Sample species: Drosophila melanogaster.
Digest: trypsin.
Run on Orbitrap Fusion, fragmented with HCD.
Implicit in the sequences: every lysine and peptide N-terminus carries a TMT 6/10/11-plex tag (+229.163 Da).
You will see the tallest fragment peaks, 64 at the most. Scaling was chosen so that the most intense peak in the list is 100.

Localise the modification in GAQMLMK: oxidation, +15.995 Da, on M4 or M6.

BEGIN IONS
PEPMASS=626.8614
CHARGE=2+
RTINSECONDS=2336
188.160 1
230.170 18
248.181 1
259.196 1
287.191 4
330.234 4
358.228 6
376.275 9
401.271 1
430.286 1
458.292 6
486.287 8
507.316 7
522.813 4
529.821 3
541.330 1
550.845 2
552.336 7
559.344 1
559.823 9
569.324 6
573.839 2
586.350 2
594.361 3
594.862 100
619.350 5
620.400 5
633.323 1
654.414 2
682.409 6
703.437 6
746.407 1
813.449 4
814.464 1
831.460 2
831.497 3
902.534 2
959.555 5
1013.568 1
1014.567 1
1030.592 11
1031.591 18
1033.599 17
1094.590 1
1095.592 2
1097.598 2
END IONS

M4 fits y2 at 507.316, y3 at 620.400 and b4 at 633.323; the alternative, M6, fails to. Assigned site M4: GAQM(+15.99)LMK.

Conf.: very high, 99%
Assigned peaks: y1 at 376.275; y2 at 507.316; y3 at 620.400; b1 at 287.191; b2 at 358.228; b3 at 486.287; b4 at 633.323; b5 at 746.407; y4-CH4SO at 703.437; y5-CH4SO at 831.497; y6-CH4SO at 902.534; b4-CH4SO at 569.324; b5-CH4SO at 682.409; b6-CH4SO at 813.449; a1 at 259.196; a2 at 330.234; a3 at 458.292; precursor-CH4SO²⁺ at 594.862; intact tag at 230.170